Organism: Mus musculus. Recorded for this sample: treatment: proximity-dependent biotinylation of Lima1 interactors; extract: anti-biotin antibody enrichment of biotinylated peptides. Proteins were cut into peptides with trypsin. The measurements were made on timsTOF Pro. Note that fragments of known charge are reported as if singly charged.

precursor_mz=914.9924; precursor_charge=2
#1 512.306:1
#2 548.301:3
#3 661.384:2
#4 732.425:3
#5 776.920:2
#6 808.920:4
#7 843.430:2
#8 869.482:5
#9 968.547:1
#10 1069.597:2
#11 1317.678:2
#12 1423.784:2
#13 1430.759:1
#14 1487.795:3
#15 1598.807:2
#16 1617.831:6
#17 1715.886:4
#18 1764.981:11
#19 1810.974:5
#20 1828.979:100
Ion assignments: 512.306 [b5]; 548.301 [y5]; 661.384 [y6]; 732.425 [y7]; 776.920 [y15-CH4SO 2+]; 808.920 [y15 2+]; 843.430 [b8-H2O]; 869.482 [y8]; 968.547 [y9]; 1069.597 [y10]; 1317.678 [y12]; 1423.784 [y14-CH4SO]; 1430.759 [y13]; 1487.795 [y14]; 1598.807 [y15-H2O]; 1715.886 [y16]; 1828.979 [precursor]
Sequence: IVEGLM[+15.9949]TTVHAITATQK (confidence 99%)
Modifications: oxidation on M6
Elemental formula: C79H137N21O26S
Precursor error: -3.4 ppm
Share of listed intensity explained: 86%
Bonds covered: 11 of 16
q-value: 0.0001
Observed mass: 1827.970 Da
Cleavage: one end was not made by the enzyme
Order not shown by the fragments: M6-T7, T13-K17